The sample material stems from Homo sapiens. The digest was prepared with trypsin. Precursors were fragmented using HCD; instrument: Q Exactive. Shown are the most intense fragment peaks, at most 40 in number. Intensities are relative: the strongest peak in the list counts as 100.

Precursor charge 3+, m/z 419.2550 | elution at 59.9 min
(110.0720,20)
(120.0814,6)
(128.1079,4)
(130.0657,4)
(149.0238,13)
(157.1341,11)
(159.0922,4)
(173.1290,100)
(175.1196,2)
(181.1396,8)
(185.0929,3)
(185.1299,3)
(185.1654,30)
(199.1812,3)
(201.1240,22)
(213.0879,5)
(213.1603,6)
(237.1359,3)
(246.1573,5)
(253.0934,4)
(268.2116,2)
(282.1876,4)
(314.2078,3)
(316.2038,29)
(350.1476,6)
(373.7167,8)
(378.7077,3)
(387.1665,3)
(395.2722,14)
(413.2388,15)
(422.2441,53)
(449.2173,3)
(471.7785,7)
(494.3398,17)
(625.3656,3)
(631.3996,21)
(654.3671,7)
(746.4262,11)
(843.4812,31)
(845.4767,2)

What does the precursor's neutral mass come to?
1254.743 Da, from (m/z − 1.00728) × 3.

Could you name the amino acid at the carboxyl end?
The residue is arginine (R).

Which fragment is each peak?
y1 +R[Label:13C(6)] = 181.1396 | y2 +T = 282.1876 | y3 +I = 395.2722 | y4 +V = 494.3398 | y5 +H = 631.3996 | y5²⁺ = 316.2038 | y6 +D = 746.4262 | y6²⁺ = 373.7167 | y7 +P = 843.4812 | y7²⁺ = 422.2441 | y8²⁺ +V = 471.7785 | b2 +SL = 201.1240 | b3 +L = 314.2078 | y7-H2O²⁺ = 413.2388 | a2 = 173.1290 | internal PD-CO = 185.0929 | internal LV-CO = 185.1654 | internal PD = 213.0879 | internal LV = 213.1603 | internal HV = 237.1359 | internal DH = 253.0934 | internal PDH = 350.1476 | internal VPDH = 449.2173 | imm(H) = 110.0720

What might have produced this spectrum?
SLLVPDHVITR[Label:13C(6)] (prob. 99%)

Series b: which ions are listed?
b2 and b3.

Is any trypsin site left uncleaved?
The peptide contains none.

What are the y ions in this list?
y1, y2, y3, y4, y5, y6, y7 and y8.

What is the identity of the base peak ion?
m/z 173.1290 is labelled a2, which refers to the first 2 residues (SL), charge 1+, minus CO.